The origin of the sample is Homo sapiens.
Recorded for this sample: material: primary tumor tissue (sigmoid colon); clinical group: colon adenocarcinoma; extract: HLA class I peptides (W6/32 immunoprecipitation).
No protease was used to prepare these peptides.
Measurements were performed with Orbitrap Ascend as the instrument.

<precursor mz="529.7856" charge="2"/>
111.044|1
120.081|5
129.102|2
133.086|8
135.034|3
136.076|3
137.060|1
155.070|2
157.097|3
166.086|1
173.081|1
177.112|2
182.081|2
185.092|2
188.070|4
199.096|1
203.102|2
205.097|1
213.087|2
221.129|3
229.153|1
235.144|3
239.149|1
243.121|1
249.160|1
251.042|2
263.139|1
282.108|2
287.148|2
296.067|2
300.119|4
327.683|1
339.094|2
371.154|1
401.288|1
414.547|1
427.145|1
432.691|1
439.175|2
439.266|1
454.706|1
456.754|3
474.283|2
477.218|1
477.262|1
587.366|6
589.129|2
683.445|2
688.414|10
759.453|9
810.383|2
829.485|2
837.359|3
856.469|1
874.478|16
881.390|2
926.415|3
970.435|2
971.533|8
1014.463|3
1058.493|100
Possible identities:
  SPDATIRIW	confident
PTMs: none
Chemical formula: C48H75N13O14
Calculated mass: 1057.5556 Da
Precursor mass error: +0.9 ppm
Intensity explained: 25%
Cleavages seen: 7 of 8
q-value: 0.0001
Taxon: Homo sapiens
Observed mass: 1057.557 Da
Stretches of unproven order: R7-I8
Explained peaks:
111.044|1 <none>
120.081|5 <none>
129.102|2 <none>
133.086|8 <none>
135.034|3 <none>
136.076|3 <none>
137.060|1 <none>
155.070|2 <none>
157.097|3 <a(2)>
166.086|1 <none>
173.081|1 <none>
177.112|2 <none>
182.081|2 <none>
185.092|2 <b(2)>
188.070|4 <none>
199.096|1 <none>
203.102|2 <none>
205.097|1 <y(1)>
213.087|2 <none>
221.129|3 <none>
229.153|1 <none>
235.144|3 <none>
239.149|1 <none>
243.121|1 <none>
249.160|1 <none>
251.042|2 <none>
263.139|1 <none>
282.108|2 <b(3)-H2O>
287.148|2 <none>
296.067|2 <none>
300.119|4 <b(3)>
327.683|1 <none>
339.094|2 <none>
371.154|1 <b(4)>
401.288|1 <none>
414.547|1 <none>
427.145|1 <none>
432.691|1 <none>
439.175|2 <none>
439.266|1 <none>
454.706|1 <none>
456.754|3 <none>
474.283|2 <y(3)>
477.218|1 <none>
477.262|1 <y(8)-H2O^2>
587.366|6 <y(4)>
589.129|2 <none>
683.445|2 <none>
688.414|10 <y(5)>
759.453|9 <y(6)>
810.383|2 <none>
829.485|2 <none>
837.359|3 <none>
856.469|1 <y(7)-H2O>
874.478|16 <y(7)>
881.390|2 <none>
926.415|3 <none>
970.435|2 <none>
971.533|8 <y(8)>
1014.463|3 <none>
1058.493|100 <none>